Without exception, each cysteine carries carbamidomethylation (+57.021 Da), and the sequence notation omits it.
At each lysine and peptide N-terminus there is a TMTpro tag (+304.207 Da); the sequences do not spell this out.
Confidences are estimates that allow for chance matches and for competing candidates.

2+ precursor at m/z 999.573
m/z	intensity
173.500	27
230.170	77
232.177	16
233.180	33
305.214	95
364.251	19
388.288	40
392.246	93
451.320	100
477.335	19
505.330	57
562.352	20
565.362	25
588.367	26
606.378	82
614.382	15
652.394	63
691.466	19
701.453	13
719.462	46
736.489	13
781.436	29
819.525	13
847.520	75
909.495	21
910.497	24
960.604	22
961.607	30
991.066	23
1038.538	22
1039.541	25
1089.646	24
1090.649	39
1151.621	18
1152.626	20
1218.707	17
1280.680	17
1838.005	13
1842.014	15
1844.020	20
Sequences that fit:
1) SLTLQLEQESNK (prob. 99%)
Mods: only the fixed ones
Monoisotopic mass: 1997.1290 Da
Cleavages seen: 11 of 11
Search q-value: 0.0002
Protein match: Rho-associated protein kinase 1 (Rock1, Q63644)
Taxon: Rattus norvegicus
Order not fixed by the main ion series: none
Fragment matches: 451.320 y1, 565.362 y2, 652.394 y3, 781.436 y4, 909.495 y5, 1038.538 y6, 1151.621 y7, 392.246 b1, 505.330 b2, 606.378 b3, 719.462 b4, 847.520 b5, 960.604 b6, 1089.646 b7, 588.367 b3-H2O, 701.453 b4-H2O, 364.251 a1, 477.335 a2, 691.466 a4, 819.525 a5, 991.066 prec-NH3²⁺, 305.214 tag ion, 910.497 y5+i, 1039.541 y6+i, 1152.626 y7+i

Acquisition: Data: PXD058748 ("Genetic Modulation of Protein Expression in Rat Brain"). Material from Rattus norvegicus was analysed. Recorded for this sample: material: whole brain. Protease used: trypsin. Which instrument and fragmentation? Orbitrap Fusion and HCD.